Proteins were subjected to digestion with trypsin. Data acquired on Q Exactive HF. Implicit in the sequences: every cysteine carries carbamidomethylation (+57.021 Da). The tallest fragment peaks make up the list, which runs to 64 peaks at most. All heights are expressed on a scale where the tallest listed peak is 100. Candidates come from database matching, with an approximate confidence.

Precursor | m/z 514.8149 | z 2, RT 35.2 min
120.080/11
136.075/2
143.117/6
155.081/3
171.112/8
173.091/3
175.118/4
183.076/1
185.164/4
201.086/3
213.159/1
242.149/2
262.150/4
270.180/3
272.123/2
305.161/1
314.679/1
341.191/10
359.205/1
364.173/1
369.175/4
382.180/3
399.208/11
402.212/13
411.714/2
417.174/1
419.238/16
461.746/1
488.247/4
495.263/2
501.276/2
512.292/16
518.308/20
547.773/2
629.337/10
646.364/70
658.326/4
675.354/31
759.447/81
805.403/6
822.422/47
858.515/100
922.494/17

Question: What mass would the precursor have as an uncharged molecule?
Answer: That works out to 1027.615 Da: (m/z − 1.00728) × 2.

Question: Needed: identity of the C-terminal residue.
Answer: Arginine, R.

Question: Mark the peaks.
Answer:
175.118: y1 +R
419.238: y3 +PF
518.308: y4 +V
646.364: y5 +Q
759.447: y6 +I
858.515: y7 +V
171.112: b2 +AV
270.180: b3 +V
305.161: y2-NH3
402.212: y3-NH3
501.276: y4-NH3
629.337: y5-NH3
143.117: a2
185.164: internal VI-CO
213.159: internal VI
242.149: internal IQ
120.080: imm F

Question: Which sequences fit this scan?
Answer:
  AVVIQVPFR 99%
Likely co-fragmented peptide: EAFPGDVFYLHSR (3+, m/z 513.25): b2 201.086, y2 262.150, y3 399.208, y4 512.292, y5 675.354, y6 822.422